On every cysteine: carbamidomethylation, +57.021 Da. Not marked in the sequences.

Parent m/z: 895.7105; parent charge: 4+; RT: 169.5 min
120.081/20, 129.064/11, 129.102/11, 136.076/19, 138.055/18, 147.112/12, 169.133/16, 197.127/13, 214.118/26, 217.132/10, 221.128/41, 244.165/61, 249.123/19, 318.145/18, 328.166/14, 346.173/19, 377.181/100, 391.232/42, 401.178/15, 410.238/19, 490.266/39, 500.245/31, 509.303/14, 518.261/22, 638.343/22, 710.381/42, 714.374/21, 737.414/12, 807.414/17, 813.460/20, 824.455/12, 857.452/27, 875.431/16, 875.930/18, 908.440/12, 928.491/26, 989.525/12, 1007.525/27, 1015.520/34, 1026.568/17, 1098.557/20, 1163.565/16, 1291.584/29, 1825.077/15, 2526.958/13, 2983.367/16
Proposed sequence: TFQIPGYTVPVVNVEVSPFTIEM[Oxidation]SAFGYVFPK
Chance of being right: 90%
Modifications: oxidation on M23 | Formula: C171H251N35O47S | Calculated mass: 3578.8047 Da | Mass error: +2.3 ppm | Matched intensity: 75% | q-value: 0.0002 | Protein: Apolipoprotein B-100 (APOB, P04114) | Location: 3245-3276 | Taxon: Homo sapiens | Stretches of unproven order: T1-F2, P5-Y7, P10-S17, P18-I21, E22-M23, G27-V29
Peak labels:
120.081/20 "imm. F", 129.064/11 "unassigned", 129.102/11 "y1-H2O", 136.076/19 "imm. Y", 138.055/18 "unassigned", 147.112/12 "y1", 169.133/16 "internal-VP-CO", 197.127/13 "internal-VP", 214.118/26 "internal-VN", 217.132/10 "unassigned", 221.128/41 "a2", 244.165/61 "y2", 249.123/19 "b2", 318.145/18 "internal-PGY", 328.166/14 "internal-PFT-H2O", 346.173/19 "internal-PFT", 377.181/100 "b3", 391.232/42 "y3", 401.178/15 "unassigned", 410.238/19 "internal-PVVN", 490.266/39 "b4", 500.245/31 "unassigned", 509.303/14 "internal-PVVNV", 518.261/22 "internal-PGYTV", 638.343/22 "unassigned", 710.381/42 "y6", 714.374/21 "unassigned", 737.414/12 "unassigned", 807.414/17 "b7", 813.460/20 "unassigned", 824.455/12 "unassigned", 857.452/27 "y7", 875.431/16 "y15^2+", 875.930/18 "y15^2+ 13C", 908.440/12 "b8", 928.491/26 "y8", 989.525/12 "unassigned", 1007.525/27 "b9", 1015.520/34 "y9", 1026.568/17 "unassigned", 1098.557/20 "y10-CH4SO", 1163.565/16 "unassigned", 1291.584/29 "y11", 1825.077/15 "unassigned", 2526.958/13 "unassigned", 2983.367/16 "unassigned"

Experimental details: Biological source: Homo sapiens. The sample: material: L-PRF conditioned medium; extract: conditioned medium, 3 kDa ultrafiltration. Enzymatic digestion was performed using trypsin. Spectra were recorded on LTQ Orbitrap Elite using HCD fragmentation.